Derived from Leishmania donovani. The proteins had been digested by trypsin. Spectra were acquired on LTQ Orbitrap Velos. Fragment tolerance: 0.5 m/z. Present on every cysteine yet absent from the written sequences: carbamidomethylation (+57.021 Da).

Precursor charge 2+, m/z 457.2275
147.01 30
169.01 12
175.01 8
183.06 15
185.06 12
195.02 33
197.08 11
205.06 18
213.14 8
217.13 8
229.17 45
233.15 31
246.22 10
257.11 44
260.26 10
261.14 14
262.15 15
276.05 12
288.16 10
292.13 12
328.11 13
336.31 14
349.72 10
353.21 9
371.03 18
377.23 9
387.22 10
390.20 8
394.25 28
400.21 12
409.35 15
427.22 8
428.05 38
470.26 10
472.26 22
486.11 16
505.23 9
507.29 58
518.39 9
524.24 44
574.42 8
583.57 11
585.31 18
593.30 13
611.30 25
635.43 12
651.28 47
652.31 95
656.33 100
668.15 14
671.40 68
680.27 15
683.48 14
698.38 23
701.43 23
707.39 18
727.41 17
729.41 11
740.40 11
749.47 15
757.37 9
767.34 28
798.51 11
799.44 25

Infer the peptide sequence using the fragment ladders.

Converting the precursor at m/z 457.2275 (2+) to neutral mass gives 912.440 Da.

y series, C-terminal end first, starting from the mass of water plus a proton (19.018):
y1 147.01: +127.99 = K/Q
y2 246.22: +99.21 = V
y3 409.35: +163.13 = Y
y4 524.24: +114.89 = D
y5 652.31: +128.07 = K/Q
y6 799.44: +147.13 = F
Remainder from the last y ion to MH+: 114.01 = possibly N, or G + G

b series, read from the N-terminus, starting from a proton (1.007):
b? 262.15: +261.14 = maybe C(+57.02) + T, or F + N, or M(+15.99) + N; order not shown
b? 390.20: +128.05 = K/Q
b? 505.23: +115.03 = D
b? 767.34: +262.11 = maybe D + F, or D + M(+15.99), or M + M, or V + Y; order not shown
The whole peptide (MH+ - H2O) lies 128.10 above the last b ion, matching K/Q

Reading, N- to C-terminus: <gap 114.01>F(K/Q)DYV(K/Q) (unresolved stretches are given as masses).

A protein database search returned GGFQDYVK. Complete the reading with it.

114.01 = GG (calculated 114.043)
Whole peptide: calculated 912.434 Da, measured 912.440.

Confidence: 99%
What each peak is:
mz,ion
147.01,y1+
229.17,y2-NH3+
246.22,y2+
262.15,b3+
390.20,b4+
400.21,y6++
409.35,y3+
505.23,b5+
524.24,y4+
652.31,y5+
767.34,b7+
799.44,y6+